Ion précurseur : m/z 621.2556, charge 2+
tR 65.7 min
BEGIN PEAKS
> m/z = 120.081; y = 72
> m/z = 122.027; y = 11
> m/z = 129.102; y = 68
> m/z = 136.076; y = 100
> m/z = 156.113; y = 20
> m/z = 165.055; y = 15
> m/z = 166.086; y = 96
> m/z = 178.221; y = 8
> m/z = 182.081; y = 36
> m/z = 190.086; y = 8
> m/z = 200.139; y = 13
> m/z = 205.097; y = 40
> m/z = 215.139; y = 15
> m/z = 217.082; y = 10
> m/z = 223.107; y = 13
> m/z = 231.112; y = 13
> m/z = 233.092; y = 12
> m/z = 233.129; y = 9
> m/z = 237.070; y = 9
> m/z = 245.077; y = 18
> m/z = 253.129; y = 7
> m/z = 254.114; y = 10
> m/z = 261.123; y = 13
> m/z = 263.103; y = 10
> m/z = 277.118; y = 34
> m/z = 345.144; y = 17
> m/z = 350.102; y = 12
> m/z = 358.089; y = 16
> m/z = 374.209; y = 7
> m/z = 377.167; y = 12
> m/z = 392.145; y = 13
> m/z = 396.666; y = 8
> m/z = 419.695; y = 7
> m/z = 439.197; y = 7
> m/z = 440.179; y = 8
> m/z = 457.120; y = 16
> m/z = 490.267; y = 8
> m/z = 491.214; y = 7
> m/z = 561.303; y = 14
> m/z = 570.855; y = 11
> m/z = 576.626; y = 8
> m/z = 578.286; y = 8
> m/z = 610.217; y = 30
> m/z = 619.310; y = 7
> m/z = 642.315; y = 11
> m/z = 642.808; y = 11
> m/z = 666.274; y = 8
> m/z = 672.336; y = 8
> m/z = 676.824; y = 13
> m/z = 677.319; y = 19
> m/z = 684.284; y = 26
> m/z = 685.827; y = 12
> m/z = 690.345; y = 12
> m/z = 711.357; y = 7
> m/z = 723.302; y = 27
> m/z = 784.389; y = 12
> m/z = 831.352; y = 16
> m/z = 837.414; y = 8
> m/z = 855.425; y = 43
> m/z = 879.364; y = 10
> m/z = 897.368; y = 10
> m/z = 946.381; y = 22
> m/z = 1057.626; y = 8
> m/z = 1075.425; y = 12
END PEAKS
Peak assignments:
182.081,y1 +Y
345.144,y2 +Y
350.102,b3 +M[Oxidation]SD
610.217,b5 +PY
723.302,b6 +L
897.368,b8 +SS
374.209,internal-PYL
136.076,immonium Y
Candidate: M[Oxidation]SDPYLSSYY - 99%
Modified residues: oxidation on M1; Molecular formula: C56H76N10O20S; Monoisotopic mass: 1240.4958 Da; Matched intensity: 20%; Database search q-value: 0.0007; Source protein: YTH domain-containing family protein 1 (YTHDF1, Q9BYJ9); Protein positions: 51-60; Species: Homo sapiens; Neutral mass: 1240.497 Da

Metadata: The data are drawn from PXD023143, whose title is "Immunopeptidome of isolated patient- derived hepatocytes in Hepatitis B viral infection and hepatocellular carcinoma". organism=Homo sapiens. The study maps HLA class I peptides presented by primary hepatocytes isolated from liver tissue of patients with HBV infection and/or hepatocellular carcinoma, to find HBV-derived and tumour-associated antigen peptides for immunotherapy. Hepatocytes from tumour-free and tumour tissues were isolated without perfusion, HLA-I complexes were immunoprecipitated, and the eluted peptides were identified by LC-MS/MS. Conditions of this sample: extract: HLA-I bound peptides (immunoprecipitation). The peptides under study were measured in the absence of a protease digestion step. Instrument: Orbitrap Fusion Lumos; fragmentation: HCD.